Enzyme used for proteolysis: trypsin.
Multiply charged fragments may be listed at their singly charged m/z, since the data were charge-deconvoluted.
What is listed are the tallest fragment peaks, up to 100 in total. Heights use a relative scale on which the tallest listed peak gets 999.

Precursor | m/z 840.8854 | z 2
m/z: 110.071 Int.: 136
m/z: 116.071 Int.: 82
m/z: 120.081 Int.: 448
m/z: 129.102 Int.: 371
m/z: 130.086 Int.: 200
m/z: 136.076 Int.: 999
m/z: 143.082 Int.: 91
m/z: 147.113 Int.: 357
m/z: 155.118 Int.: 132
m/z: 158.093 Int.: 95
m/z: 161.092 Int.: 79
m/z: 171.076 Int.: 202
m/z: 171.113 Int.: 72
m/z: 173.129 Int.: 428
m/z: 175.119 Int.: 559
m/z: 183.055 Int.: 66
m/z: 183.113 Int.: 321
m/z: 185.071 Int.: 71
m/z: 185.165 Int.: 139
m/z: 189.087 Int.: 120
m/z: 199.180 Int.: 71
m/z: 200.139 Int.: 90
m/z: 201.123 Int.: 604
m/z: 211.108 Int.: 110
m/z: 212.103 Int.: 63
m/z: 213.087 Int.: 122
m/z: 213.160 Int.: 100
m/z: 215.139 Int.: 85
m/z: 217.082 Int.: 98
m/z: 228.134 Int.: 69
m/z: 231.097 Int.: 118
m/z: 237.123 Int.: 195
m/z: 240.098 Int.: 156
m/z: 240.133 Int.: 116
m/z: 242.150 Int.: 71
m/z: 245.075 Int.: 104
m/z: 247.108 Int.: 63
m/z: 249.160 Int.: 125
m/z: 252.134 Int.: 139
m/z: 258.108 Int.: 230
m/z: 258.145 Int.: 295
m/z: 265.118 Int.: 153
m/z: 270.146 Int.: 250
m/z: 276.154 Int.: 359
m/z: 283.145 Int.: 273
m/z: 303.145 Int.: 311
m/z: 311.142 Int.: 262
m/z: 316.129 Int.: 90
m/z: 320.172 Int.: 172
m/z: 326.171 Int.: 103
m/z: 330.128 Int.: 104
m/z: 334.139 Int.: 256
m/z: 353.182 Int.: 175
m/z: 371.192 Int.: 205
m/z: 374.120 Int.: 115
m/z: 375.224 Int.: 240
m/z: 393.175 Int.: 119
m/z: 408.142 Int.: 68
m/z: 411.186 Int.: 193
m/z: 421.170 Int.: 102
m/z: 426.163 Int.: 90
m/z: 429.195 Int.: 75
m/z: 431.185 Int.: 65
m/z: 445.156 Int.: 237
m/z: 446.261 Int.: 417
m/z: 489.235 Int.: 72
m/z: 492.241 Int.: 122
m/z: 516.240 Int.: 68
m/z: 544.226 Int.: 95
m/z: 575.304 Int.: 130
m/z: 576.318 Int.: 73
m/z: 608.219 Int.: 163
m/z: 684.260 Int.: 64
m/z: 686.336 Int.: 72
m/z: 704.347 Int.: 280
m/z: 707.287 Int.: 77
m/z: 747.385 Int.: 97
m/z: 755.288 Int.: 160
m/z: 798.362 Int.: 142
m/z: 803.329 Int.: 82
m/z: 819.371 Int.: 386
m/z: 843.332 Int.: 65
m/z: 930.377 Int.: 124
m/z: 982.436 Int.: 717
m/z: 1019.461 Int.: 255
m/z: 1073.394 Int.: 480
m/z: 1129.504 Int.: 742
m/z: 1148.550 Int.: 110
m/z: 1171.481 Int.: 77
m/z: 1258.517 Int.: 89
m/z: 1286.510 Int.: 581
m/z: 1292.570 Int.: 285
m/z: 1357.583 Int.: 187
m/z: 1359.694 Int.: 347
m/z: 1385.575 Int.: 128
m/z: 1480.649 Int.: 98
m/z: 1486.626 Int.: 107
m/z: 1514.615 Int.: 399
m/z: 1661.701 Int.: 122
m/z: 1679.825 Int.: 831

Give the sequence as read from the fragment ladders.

The precursor appears at m/z 840.8854 with charge 2+; its neutral mass is 1679.756 Da.

For the y series, read from the C-terminus and start from water plus a proton (19.018):
y1 147.113: +128.095 = K
y2 276.154: +129.041 = E
y3 375.224: +99.070 = V
y4 446.261: +71.037 = A
y5 575.304: +129.043 = E
y6 704.347: +129.043 = E
y7 819.371: +115.024 = D
y8 982.436: +163.065 = Y
y9 1129.504: +147.068 = F
y10 1292.570: +163.066 = Y
y12 1480.649: +188.079 = a gap that may be G + M, or S + T (this step gives no order)
MH+ exceeds the last y ion by 200.11, corresponding to a gap that may be L/I + S, or T + V (this step gives no order)

Sequence with mass gaps: {200.11}{188.079}YFYDEEAVEK.

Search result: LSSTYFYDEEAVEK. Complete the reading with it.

200.11 = LS (calculated 200.116)
188.079 = ST (calculated 188.080)
Peptide mass: 1679.757 Da (calculated).

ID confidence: confident
Marked peaks: 147.113: y1 +K | 276.154: y2 +E | 375.224: y3 +V | 446.261: y4 +A | 575.304: y5 +E | 704.347: y6 +E | 819.371: y7 +D | 982.436: y8 +Y | 1129.504: y9 +F | 1292.570: y10 +Y | 1480.649: y12 +ST | 201.123: b2 +LS | 129.102: y1-H2O | 130.086: y1-NH3 | 258.145: y2-H2O | 686.336: y6-H2O | 183.113: b2-H2O | 270.146: b3-H2O | 371.192: b4-H2O | 173.129: a2 | 330.128: internal-EEA | 374.120: internal-DEE | 408.142: internal-YDE | 426.163: internal-FYD | 429.195: internal-EEAV | 445.156: internal-DEEA | 120.081: imm. F | 136.076: imm. Y